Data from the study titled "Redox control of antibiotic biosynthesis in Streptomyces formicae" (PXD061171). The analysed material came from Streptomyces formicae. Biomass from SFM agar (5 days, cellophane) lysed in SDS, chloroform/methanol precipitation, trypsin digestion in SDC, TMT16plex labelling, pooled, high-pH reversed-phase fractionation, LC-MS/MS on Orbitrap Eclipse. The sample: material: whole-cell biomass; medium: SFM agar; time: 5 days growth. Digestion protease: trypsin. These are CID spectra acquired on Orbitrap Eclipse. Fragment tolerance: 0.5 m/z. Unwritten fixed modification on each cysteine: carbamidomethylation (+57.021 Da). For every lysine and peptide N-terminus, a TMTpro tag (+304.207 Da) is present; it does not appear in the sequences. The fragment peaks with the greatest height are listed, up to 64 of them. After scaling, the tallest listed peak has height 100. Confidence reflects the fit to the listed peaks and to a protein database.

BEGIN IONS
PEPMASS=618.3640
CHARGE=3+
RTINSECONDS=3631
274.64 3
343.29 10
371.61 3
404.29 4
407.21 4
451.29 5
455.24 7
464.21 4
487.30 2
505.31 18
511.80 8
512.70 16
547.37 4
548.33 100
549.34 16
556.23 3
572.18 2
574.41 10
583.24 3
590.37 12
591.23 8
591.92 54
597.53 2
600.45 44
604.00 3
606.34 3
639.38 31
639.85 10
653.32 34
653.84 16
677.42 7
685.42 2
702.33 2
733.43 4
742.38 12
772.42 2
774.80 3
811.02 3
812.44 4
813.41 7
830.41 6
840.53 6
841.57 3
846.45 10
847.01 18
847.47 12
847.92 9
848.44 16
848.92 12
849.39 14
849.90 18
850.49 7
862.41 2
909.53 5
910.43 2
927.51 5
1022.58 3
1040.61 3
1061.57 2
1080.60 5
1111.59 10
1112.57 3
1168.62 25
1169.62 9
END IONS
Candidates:
#1 STLAYSIAGHPK (0.50)
#2 STLAYSLAGHPK (0.50)
Leucine and isoleucine cannot be told apart here.
Measured neutral mass: 1852.070 Da
Fragment matches for the leading candidate: 343.29 (y3^2) | 451.29 (y1) | 511.80 (b7-H2O^2) | 548.33 (y2) | 549.34 (y2+i) | 606.34 (b3) | 653.32 (b10^2) | 677.42 (b4) | 685.42 (y3) | 742.38 (y4) | 813.41 (y5) | 840.53 (b5) | 841.57 (b5+i) | 927.51 (b6) | 1022.58 (b7-H2O) | 1040.61 (b7) | 1111.59 (b8) | 1112.57 (b8+i) | 1168.62 (b9) | 1169.62 (b9+i)